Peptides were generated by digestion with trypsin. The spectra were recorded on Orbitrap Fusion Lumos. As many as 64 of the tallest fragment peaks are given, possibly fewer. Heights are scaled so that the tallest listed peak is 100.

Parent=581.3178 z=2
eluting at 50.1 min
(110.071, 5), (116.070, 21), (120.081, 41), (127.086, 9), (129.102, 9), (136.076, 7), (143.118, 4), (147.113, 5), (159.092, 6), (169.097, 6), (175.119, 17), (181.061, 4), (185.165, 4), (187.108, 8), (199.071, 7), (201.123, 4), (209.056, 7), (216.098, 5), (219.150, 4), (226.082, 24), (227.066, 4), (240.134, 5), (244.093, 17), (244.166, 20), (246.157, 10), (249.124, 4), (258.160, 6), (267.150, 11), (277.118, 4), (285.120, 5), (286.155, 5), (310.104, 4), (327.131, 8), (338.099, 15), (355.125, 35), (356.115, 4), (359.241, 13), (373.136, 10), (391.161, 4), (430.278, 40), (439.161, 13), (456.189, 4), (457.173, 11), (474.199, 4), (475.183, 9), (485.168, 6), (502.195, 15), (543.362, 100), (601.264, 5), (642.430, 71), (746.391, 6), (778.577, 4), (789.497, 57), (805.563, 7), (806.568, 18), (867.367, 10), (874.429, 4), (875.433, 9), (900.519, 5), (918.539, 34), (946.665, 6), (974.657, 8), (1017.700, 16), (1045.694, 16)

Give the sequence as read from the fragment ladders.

The precursor has m/z 581.3178 and charge 2+, which gives a neutral mass of 1160.621 Da.

y ions in order from the C-terminus, measured from water plus a proton (19.018):
y1 175.119: +156.101 = R
y2 246.157: +71.038 = A
y3 359.241: +113.084 = L/I
y4 430.278: +71.037 = A
y5 543.362: +113.084 = L/I
y6 642.430: +99.068 = V
y7 789.497: +147.067 = F
y8 918.539: +129.042 = E
The gap from the last y ion to the whole peptide (MH+) is 243.09, which corresponds to tentatively D + Q, or E + N, or G + W, order unknown

We read the b series from the N-terminus, starting from a proton (1.007):
b2 244.093: +243.086 = tentatively D + Q, or E + N, or G + W, order unknown
b3 373.136: +129.043 = E

Result: [243.086]EFVLALAR, incomplete where a mass is shown. L stands for leucine or isoleucine, which have the same mass.

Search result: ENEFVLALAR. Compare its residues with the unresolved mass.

243.086 = EN (calculated 243.086)
The peptide's calculated mass is 1160.619 Da.

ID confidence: secure
Fragment annotation: 120.08 Imm-F; 175.12 y1; 216.10 a2; 226.08 b2-H2O; 227.07 b2-NH3; 244.09 b2; 246.16 y2; 249.12 int EF-CO; 277.12 int EF; 355.13 b3-H2O; 359.24 y3; 373.14 b3; 391.16 int NEF; 430.28 y4; 502.20 b4-H2O; 543.36 y5; 601.26 b5-H2O; 642.43 y6; 789.50 y7; 918.54 y8